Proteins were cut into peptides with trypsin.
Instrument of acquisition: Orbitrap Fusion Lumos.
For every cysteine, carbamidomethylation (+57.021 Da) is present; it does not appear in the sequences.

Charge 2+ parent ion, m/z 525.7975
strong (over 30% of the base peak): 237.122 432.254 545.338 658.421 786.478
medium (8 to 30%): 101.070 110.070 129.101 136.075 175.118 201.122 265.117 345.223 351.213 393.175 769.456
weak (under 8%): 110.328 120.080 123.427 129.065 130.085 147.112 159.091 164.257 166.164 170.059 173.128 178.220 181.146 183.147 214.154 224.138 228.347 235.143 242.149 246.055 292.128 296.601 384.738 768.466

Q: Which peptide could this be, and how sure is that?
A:
1) TYQLISGLR, 0.99

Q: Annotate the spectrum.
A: 101.070 (immonium Q) | 136.075 (immonium Y) | 173.128 (IS-CO internal) | 175.118 (y1) | 201.122 (IS internal) | 214.154 (QL-CO internal) | 237.122 (a2) | 242.149 (QL internal) | 265.117 (b2) | 292.128 (YQ internal) | 345.223 (y3) | 384.738 (y7-H2O^2+) | 393.175 (b3) | 432.254 (y4) | 545.338 (y5) | 658.421 (y6) | 768.466 (y7-H2O) | 769.456 (y7-NH3) | 786.478 (y7)

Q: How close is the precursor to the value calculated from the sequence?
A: The error is -6.2 ppm, given a calculated m/z of 525.8007.